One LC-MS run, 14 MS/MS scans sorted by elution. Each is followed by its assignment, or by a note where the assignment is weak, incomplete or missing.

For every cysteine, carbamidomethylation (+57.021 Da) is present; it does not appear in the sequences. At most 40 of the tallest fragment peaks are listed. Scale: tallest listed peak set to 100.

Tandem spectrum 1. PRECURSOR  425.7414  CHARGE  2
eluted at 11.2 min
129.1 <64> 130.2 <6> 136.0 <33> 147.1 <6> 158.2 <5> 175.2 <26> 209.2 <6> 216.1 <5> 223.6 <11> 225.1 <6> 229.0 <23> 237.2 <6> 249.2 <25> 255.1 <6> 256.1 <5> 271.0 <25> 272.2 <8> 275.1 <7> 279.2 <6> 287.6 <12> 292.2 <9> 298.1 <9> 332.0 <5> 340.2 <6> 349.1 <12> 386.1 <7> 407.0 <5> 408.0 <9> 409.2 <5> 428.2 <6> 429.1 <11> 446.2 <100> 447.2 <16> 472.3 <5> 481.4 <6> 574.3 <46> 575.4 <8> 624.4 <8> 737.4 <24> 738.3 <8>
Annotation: no assignments
Putative peptide: unassigned

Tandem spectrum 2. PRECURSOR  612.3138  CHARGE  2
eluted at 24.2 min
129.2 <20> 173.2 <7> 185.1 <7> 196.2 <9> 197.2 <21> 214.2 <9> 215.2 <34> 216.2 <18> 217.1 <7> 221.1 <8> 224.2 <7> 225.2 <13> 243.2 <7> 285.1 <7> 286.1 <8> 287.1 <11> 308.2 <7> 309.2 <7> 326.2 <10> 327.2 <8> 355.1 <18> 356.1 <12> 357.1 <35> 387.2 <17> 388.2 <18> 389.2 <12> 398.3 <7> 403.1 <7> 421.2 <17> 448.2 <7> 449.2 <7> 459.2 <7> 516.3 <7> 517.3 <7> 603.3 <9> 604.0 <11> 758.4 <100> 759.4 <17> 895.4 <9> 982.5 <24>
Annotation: y7 (758.4), y9 +SH (982.5), y4-17 (459.2), b2-18 (224.2), b2-17 (225.2), a2 (214.2), y8 or b8 (895.4), prec-18(2+) (603.3), y7 13C (759.4)
Putative peptide: QLSHPANFGPR (weak)

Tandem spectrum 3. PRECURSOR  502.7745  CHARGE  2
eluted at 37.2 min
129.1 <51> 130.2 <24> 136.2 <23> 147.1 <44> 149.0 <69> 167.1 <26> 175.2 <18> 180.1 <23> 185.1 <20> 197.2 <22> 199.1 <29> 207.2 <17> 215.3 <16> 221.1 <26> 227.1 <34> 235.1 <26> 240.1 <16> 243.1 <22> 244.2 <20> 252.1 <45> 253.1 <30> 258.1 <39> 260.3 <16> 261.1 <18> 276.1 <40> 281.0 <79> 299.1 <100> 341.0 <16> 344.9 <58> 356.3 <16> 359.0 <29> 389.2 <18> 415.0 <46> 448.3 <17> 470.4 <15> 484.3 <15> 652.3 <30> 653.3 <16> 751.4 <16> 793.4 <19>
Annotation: no assignments
Putative peptide: no confident match

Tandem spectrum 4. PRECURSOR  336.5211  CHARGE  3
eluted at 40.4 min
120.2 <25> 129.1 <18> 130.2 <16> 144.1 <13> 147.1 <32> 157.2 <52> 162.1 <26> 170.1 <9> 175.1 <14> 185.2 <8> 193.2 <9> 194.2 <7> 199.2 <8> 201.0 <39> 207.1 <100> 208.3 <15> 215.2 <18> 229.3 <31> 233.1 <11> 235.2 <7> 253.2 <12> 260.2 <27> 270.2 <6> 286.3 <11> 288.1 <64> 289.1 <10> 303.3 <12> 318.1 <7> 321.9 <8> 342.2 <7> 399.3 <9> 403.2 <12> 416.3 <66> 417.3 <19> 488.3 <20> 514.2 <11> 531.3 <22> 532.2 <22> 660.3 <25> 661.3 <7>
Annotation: y1 +K (147.1), y2 +L (260.2), b2 +SS (175.1), b3 +L (288.1), b4 +Q (416.3), y1-18 (129.1), b3-18 (270.2), immonium F (120.2)
Putative peptide: SSLQQGFLK (strong)
Precursor mass error: -3.2 ppm
Explained intensity: 30%
Order not fixed by the main ion series: Q5-F7

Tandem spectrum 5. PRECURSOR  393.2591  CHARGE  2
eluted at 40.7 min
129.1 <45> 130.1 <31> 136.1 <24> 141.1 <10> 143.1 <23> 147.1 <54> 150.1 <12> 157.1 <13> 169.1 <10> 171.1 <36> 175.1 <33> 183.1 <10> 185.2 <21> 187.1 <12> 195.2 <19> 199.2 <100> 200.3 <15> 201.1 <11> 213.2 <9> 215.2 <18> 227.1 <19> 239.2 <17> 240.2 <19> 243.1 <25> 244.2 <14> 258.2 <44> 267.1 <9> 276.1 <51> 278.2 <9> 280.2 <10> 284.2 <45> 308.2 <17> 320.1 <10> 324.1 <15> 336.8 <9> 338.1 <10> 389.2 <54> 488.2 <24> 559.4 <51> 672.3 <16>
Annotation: y1 +K (147.1), y2 +E (276.1), y3 +L (389.2), y4 +V (488.2), y5 +A (559.4), y6 +I (672.3), y6(2+) (336.8), b2 +LI (227.1), y1-18 (129.1), a2 (199.2), b3-18 or y5(2+) (280.2)
Putative peptide: LIAVLEK (weak) / LLAVLEK (weak)
The sequence fits with Ile and with Leu.

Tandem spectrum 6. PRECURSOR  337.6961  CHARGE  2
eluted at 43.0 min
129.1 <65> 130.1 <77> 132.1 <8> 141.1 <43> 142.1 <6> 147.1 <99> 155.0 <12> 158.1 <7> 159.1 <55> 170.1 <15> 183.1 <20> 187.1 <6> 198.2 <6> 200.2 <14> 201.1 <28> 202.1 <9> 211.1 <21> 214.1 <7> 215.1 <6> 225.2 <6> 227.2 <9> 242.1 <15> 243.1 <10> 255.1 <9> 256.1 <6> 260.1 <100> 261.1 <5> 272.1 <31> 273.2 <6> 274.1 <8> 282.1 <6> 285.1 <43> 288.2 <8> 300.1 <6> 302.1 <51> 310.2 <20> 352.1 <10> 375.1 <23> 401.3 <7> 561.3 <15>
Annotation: no assignments
Putative peptide: no reliable match

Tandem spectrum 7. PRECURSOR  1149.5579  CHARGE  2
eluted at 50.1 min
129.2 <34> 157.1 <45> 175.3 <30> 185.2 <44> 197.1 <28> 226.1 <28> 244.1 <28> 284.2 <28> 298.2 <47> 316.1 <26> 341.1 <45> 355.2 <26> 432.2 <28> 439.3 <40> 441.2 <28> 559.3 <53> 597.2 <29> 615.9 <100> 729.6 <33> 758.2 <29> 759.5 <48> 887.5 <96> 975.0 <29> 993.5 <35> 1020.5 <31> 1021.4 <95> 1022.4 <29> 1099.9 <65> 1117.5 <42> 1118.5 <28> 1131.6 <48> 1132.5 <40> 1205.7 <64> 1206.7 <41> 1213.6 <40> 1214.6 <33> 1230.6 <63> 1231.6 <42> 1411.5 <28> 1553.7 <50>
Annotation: no assignments
Putative peptide: unidentified

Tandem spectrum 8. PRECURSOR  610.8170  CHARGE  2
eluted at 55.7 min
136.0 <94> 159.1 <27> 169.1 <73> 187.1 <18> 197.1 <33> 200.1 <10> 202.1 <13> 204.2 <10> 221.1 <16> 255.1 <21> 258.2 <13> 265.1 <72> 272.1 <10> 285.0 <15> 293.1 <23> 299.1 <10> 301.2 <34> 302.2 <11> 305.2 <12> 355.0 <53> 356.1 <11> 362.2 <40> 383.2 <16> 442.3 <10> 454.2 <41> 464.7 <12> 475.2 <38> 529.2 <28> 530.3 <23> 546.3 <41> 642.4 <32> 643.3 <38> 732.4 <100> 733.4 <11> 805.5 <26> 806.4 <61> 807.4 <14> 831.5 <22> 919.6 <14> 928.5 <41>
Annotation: no assignments
Putative peptide: no reliable match

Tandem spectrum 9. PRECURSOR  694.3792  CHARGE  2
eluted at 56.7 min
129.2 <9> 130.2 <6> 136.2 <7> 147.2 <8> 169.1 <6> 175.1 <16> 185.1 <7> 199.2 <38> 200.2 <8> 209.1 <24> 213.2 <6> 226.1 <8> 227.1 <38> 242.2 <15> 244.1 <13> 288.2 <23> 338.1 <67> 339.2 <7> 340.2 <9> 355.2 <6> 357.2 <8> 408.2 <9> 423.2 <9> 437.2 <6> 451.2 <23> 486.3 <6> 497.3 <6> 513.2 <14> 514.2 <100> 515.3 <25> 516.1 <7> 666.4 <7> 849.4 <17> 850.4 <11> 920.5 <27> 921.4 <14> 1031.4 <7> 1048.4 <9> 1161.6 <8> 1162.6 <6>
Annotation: y1 +R (175.1), y2 +L (288.2), y4 +PE (514.2), y7 +GYD (849.4), y8 +A (920.5), y9 +Q (1048.4), y10 +L (1161.6), b2 +LL (227.1), b3 +L (340.2), y4-17 (497.3), y9-17 (1031.4), b2-18 (209.1), b4-17 (451.2), a2 (199.2), immonium Y (136.2), y4 13C (515.3), y7 13C (850.4), y8 13C (921.4), y10 13C (1162.6)
Putative peptide: LLLQAGYDPELR (strong)
Precursor mass error: -4.9 ppm
Explained intensity: 64%
From protein: Protein phosphatase 1 regulatory subunit 12C (PPP1R12C, Q9BZL4)
Location: 245-256
Taxon: Homo sapiens
Order not fixed by the main ion series: G6-D8, P9-E10

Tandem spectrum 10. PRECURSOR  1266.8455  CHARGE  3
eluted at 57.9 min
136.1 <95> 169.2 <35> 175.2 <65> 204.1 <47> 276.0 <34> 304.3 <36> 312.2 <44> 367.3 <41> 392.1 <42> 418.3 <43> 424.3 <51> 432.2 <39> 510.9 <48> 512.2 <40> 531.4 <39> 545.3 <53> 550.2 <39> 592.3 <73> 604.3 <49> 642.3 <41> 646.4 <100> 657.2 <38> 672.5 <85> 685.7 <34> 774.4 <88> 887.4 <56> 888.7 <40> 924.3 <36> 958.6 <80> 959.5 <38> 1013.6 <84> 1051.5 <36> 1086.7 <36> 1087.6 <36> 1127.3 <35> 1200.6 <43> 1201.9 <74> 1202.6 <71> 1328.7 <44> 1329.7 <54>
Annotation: no assignments
Putative peptide: no peptide assigned

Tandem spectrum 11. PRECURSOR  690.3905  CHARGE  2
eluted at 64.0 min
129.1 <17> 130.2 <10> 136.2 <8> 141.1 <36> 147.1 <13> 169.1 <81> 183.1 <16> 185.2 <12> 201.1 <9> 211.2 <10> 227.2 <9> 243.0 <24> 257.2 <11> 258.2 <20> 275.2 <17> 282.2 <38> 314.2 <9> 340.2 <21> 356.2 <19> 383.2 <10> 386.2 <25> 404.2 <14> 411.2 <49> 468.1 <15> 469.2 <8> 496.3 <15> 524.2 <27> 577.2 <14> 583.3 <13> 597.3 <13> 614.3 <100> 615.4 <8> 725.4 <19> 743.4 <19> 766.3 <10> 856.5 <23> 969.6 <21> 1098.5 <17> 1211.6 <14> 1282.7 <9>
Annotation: no assignments
Putative peptide: no confident match

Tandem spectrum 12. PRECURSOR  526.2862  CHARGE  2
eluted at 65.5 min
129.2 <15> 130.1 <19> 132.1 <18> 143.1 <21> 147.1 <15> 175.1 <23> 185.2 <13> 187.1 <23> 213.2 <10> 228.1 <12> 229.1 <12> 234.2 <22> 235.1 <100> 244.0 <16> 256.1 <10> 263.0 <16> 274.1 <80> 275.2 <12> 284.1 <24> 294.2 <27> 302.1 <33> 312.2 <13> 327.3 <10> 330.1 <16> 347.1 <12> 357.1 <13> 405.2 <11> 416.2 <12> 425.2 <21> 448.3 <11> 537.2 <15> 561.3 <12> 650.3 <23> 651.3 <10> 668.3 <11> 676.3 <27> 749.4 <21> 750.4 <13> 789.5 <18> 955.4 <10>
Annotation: y1 +K (147.1), y2 +S (234.2), y3 +L (347.1), y4 +T (448.3), y5 +L (561.3), y6 +D (676.3), y7 +I (789.5), b2 +DF (263.0), y1-17 (130.1), a2 (235.1)
Putative peptide: DFIDLTLSK (very strong)
Precursor mass error: -1.8 ppm
Explained intensity: 32%
From protein: GTP-binding protein 4 (GTPBP4, Q9BZE4)
Location: 17-25
Taxon: Homo sapiens
Order not fixed by the main ion series: D1-F2

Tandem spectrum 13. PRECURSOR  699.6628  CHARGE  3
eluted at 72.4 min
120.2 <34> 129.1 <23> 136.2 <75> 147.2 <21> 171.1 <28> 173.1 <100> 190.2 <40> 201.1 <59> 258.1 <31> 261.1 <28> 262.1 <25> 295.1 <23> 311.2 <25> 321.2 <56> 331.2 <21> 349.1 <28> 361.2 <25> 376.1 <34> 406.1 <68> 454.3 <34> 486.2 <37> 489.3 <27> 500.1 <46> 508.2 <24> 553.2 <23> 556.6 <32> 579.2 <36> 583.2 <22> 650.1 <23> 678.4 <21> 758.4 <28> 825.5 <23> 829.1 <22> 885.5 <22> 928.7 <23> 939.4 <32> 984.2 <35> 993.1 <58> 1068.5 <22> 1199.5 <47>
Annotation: no assignments
Putative peptide: not identified

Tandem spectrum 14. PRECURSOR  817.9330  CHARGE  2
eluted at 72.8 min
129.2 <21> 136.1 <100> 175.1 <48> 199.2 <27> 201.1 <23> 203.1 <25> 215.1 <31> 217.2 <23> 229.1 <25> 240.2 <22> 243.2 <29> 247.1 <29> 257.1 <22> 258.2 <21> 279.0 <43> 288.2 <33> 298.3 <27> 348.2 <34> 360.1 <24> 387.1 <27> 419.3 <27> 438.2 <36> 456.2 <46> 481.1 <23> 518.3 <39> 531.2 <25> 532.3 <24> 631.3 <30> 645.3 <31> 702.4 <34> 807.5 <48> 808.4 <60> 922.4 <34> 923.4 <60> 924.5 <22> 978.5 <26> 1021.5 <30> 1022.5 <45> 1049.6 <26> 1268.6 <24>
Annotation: y4 (518.3), y5 +L (631.3), y6 +A (702.4), y8 +YI (978.5), y9 +A (1049.6), b3 +QGA (257.1), y1-18 (129.2), y3-18 (387.1), b3-17 (240.2), b5-17 (456.2), a3 (229.1), immonium Y (136.1)
Putative peptide: QGADTLAYIALLEEK (strong)
Precursor mass error: -3.0 ppm
Explained intensity: 32%
From protein: Metaxin-3 (MTX3, Q5HYI7)
Location: 88-102
Taxon: Homo sapiens
Order not fixed by the main ion series: Q1-A3, D4-L6, Y8-I9, L12-K15

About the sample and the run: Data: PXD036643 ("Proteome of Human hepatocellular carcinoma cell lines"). Sample organism: Homo sapiens. Proteomic profiling of nine commonly used hepatocellular carcinoma cell lines, with each cell line's digest fractionated by high-pH reversed-phase chromatography into six fractions and analysed by data-dependent LC-MS/MS. The aim is a proteome overview of the cell lines and a spectral library for DIA quantification. The runs here are the six fractions of one replicate of the HCCLM3 cell line. Recorded for this sample: run type: fraction series; strain: HCCLM3; material: cultured cells; health: hepatocellular carcinoma; medium: DMEM with 10% fetal bovine serum; extract: whole-cell lysate tryptic peptides, high-pH reversed-phase fractionated; fraction: 4. enzyme=trypsin. The measurements used Q Exactive HF as the mass spectrometer and HCD for fragmentation. Fragments were measured at unit resolution, so match them within 0.5 m/z.